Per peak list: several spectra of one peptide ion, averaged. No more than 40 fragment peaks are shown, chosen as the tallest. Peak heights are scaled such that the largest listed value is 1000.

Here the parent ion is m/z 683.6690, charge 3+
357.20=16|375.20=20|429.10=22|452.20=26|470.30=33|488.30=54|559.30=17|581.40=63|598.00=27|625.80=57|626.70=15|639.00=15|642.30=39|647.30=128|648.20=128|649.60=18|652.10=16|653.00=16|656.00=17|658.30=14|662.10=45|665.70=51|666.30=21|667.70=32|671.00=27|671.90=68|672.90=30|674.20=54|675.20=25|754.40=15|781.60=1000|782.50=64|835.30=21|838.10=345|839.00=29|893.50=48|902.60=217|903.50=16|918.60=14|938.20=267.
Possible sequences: {"SSAELPNFDYLVSDQVHK": "probable"}
Intensity explained: 61%; Protein: Uncharacterized protein C21C3.14c (SPBC21C3.14c, Q9P7L0); Species: Schizosaccharomyces pombe
Identified fragments: {"781.60": "y13^2", "838.10": "y14^2", "938.20": "y16^2", "902.60": "y15^2", "488.30": "b5", "470.30": "b5-H2O"}

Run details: The sample analysed here came from Schizosaccharomyces pombe. The spectra were recorded with CID fragmentation. Expect fragment mass errors of up to 0.5 m/z.